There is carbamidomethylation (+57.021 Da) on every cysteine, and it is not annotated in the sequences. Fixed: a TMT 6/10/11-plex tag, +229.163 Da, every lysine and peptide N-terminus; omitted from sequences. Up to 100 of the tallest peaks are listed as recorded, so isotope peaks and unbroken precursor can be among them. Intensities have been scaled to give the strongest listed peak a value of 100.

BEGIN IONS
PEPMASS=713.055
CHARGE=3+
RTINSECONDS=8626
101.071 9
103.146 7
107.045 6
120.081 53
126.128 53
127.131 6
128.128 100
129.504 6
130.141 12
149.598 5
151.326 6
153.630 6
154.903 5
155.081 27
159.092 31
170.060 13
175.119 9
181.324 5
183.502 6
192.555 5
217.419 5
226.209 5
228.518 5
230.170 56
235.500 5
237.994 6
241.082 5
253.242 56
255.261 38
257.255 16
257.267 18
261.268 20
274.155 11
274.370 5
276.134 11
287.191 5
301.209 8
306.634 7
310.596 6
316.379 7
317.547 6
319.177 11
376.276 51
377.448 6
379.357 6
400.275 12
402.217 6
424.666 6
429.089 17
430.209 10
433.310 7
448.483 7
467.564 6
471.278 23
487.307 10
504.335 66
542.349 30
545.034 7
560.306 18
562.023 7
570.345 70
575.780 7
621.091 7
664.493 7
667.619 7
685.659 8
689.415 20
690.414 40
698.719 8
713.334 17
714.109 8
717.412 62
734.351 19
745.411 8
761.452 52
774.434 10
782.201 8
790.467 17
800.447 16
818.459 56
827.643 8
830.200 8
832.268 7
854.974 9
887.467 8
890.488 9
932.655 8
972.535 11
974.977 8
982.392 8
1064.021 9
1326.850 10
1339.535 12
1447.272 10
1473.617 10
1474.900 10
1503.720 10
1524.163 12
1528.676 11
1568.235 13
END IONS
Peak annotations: y1 +K (376.28), y2 +Q (504.34), y3 +W (690.41), y4 +A (761.45), y5 +E (890.49), b1 +G (287.19), b3 +PS (471.28), b4 +V (570.35), b5 +F (717.41), b6 +T (818.46), b8 +PG (972.54), y2-NH3 (487.31), b6-H2O (800.45), a4 (542.35), a5 (689.42), a6 (790.47), int PGFQ (430.21), Imm-Q (101.07), Imm-F (120.08), Imm-W (159.09), intact tag (230.17), reporter ion (126.13), reporter ion (127.13), reporter ion (128.13), reporter ion (130.14)
Putative peptide: GPSVFTPGFQEAWQK (0.99)
Modified residues: only the fixed ones; Matched intensity: 54%; Bond coverage: 11 of 14; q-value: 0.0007; Source protein: Hemoglobin subunit epsilon 1 (A0A3Q2GKV3); Organism: Cyprinodon variegatus; Precursor neutral mass: 2136.143 Da

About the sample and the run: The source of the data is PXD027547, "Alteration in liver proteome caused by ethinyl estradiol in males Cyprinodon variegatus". The biological material was derived from Cyprinodon variegatus. The sample: run type: fraction series; material: liver; sex: male; TMT mix: 5 ethinyl estradiol 100 ng/L pools and 5 solvent control (DMSO) pools; time: 7 days exposure. Proteins were proteolysed with trypsin. For these measurements the instrument was LTQ Orbitrap Elite.